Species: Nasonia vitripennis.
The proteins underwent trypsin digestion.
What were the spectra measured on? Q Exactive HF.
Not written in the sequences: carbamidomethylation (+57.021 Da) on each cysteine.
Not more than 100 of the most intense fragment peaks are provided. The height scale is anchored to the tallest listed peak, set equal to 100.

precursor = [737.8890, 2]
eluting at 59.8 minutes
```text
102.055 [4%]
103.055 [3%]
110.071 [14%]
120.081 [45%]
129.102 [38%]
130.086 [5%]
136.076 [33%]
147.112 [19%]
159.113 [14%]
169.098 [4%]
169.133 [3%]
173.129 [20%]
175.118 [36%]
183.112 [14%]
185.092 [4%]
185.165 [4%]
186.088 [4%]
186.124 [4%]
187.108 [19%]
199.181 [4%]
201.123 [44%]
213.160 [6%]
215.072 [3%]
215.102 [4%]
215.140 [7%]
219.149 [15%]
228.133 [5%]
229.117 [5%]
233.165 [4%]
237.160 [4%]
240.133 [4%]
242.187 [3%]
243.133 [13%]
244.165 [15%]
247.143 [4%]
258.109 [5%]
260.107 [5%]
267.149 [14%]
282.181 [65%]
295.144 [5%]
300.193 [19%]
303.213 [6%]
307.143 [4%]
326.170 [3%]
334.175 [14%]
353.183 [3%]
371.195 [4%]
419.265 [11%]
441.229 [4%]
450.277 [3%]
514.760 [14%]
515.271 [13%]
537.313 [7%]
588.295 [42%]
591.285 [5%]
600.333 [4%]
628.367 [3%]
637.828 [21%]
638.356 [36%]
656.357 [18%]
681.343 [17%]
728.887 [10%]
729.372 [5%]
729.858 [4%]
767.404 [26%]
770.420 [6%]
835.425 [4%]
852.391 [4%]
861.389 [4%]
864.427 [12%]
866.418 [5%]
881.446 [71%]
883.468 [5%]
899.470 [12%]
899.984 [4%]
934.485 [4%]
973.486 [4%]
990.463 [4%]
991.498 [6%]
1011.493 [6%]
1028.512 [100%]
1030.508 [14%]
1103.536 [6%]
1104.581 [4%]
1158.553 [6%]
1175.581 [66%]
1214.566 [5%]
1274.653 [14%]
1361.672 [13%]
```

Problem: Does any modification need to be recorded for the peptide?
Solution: No, nothing to report.

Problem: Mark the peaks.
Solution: 1028.51: y8, 881.45: y7, 1175.58: y9, 282.18: b3-H2O, 120.08: immonium F, 201.12: b2, 588.30: y9++, 638.36: y5, 175.12: y1, 767.40: y6, 637.83: y10++, 173.13: a2, 300.19: b3, 187.11: internal-SV, 681.34: y11++, 219.15: internal-VF-CO, 267.15: internal-FF-CO, 1274.65: y10, 159.11: internal-SV-CO, 514.76: y8++, 183.11: b2-H2O, 334.18: internal-SVF, 1361.67: y11, 864.43: y7-NH3, 728.89: p-H2O++, 537.31: y4, 1011.49: y8-NH3, 303.21: y2, 1158.55: y9-NH3, 729.37: p-NH3++, 295.14: internal-FF, 441.23: y7++, 102.06: immonium E, 247.14: internal-VF, 169.10: internal-SV-H2O, 450.28: y3

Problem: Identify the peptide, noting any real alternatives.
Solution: ISVFFNETSFKR, 99%

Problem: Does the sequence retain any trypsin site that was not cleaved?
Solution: Uncut after K11; total 1.

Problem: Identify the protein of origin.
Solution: Tubulin beta chain (100113958, A0A7M7LMH5), residues 47 to 58.

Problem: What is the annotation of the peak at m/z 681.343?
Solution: Ion: y11++. m/z: 681.343. Corresponds to the last 11 residues (SVFFNETSFKR), charge 2+.